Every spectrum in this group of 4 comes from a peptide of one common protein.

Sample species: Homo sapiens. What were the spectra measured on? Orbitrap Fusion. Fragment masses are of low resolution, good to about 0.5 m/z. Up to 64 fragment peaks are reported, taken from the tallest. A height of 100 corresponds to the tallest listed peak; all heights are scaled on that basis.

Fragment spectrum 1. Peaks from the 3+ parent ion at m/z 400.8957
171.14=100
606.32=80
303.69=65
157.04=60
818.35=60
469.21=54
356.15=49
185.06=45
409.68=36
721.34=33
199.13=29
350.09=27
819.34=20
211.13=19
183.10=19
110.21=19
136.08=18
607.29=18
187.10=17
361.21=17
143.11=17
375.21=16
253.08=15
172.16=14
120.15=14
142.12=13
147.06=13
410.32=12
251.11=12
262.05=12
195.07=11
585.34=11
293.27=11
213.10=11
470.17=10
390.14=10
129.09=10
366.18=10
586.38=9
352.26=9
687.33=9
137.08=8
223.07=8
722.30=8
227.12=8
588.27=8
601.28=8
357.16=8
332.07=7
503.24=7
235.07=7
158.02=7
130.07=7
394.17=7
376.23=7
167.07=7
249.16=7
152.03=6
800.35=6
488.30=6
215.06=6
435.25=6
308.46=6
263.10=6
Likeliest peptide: VVALPDHLGNR[Label:13C(6)15N(4)] (99%)
Annotation:
167.07: y1-H2O
171.14: a2
185.06: y1
199.13: b2
303.69: y5++
352.26: y6-H2O++
356.15: y3
357.16: y3 isotope
361.21: y6++
409.68: y7++
469.21: y4
470.17: y4 isotope
606.32: y5
607.29: y5 isotope
721.34: y6
722.30: y6 isotope
800.35: y7-H2O
818.35: y7
819.34: y7 isotope

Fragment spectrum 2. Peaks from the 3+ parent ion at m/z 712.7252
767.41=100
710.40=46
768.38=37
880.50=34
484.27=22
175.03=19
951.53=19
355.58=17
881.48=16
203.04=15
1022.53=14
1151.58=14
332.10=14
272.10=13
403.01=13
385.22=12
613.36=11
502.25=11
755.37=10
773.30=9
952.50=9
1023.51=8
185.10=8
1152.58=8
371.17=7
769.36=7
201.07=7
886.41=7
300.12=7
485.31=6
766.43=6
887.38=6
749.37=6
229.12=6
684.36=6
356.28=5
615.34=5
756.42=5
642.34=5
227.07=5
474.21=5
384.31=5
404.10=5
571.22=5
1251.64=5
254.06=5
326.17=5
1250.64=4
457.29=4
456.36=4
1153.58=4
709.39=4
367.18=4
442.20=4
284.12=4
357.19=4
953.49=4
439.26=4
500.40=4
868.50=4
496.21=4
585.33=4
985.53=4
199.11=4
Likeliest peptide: AMEAVLTGLVEAALGPEVLSR[Label:13C(6)15N(4)] (99%)
Annotation:
175.03: a2
185.10: y1
203.04: b2
254.06: y2-H2O
272.10: y2
332.10: b3
355.58: y6++
367.18: y3-H2O
384.31: y7++
385.22: y3
403.01: b4
404.10: b4 isotope
474.21: a5
484.27: y4
485.31: y4 isotope
502.25: b5
613.36: y5
615.34: b6
710.40: y6
749.37: y7-H2O
755.37: b8-H2O
756.42: b8-H2O isotope
767.41: y7
768.38: y7 isotope
773.30: b8
868.50: b9-H2O
880.50: y8
881.48: y8 isotope
886.41: b9
951.53: y9
952.50: y9 isotope
985.53: b10
1022.53: y10
1023.51: y10 isotope
1151.58: y11
1152.58: y11 isotope
1250.64: y12

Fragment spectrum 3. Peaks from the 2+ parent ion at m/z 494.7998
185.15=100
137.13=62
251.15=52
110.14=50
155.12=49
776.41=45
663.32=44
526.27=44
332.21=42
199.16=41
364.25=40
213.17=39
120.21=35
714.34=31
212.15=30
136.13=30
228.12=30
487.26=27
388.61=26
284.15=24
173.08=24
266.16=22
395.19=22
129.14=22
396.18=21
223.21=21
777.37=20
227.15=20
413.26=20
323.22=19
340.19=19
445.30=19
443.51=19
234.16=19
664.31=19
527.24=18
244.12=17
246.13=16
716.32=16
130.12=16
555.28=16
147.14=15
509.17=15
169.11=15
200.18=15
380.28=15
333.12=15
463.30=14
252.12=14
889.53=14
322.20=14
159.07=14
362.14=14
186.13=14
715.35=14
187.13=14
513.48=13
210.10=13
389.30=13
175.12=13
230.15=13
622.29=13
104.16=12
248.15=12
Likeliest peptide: VLLHLEEK[Label:13C(6)15N(2)] (99%)
Annotation:
110.14: imm H
137.13: y1-H2O
155.12: y1
185.15: a2
213.17: b2
266.16: y2-H2O
284.15: y2
332.21: y5++
395.19: y3-H2O
413.26: y3
445.30: b4-H2O or y7++
463.30: b4
526.27: y4
527.24: y4 isotope
663.32: y5
664.31: y5 isotope
776.41: y6
777.37: y6 isotope
889.53: y7

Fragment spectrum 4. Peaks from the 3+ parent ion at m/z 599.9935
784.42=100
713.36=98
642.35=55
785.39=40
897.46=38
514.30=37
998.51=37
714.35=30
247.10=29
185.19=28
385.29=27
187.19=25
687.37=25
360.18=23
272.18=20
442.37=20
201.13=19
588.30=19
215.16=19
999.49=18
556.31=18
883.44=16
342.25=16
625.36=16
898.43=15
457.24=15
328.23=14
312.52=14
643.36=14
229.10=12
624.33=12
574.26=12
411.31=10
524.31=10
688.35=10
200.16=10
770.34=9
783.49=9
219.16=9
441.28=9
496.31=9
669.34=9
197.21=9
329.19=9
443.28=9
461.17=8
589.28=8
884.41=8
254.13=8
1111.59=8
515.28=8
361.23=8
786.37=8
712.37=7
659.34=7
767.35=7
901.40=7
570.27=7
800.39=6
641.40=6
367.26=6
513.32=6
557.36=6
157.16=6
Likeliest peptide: MDILDVLTLAAQELSR[Label:13C(6)15N(4)] (99%)
Annotation:
185.19: y1
219.16: a2
229.10: b2-H2O
247.10: b2
254.13: y2-H2O
272.18: y2
342.25: b3-H2O
360.18: b3
361.23: b3 isotope
367.26: y3-H2O
385.29: y3
442.37: b8-H2O++
496.31: y4-H2O
514.30: y4
515.28: y4 isotope
556.31: y10++
570.27: b5-H2O
588.30: b5
589.28: b5 isotope
624.33: y5-H2O
625.36: y5-NH3
642.35: y5
643.36: y5 isotope
659.34: a6
669.34: b6-H2O
687.37: b6
688.35: b6 isotope
713.36: y6
714.35: y6 isotope
784.42: y7
785.39: y7 isotope
800.39: b7
883.44: b8-H2O
884.41: b8-H2O isotope
897.46: y8
898.43: y8 isotope
901.40: b8
998.51: y9
999.49: y9 isotope
1111.59: y10

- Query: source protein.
  Telomere length regulation protein TEL2 homolog (TELO2, Q9Y4R8).

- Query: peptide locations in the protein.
  VVALPDHLGNR (160-170), AMEAVLTGLVEAALGPEVLSR (263-283), VLLHLEEK (559-566), MDILDVLTLAAQELSR (610-625).

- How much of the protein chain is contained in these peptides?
  The peptides include 56 of the 837 residues of the protein (7%).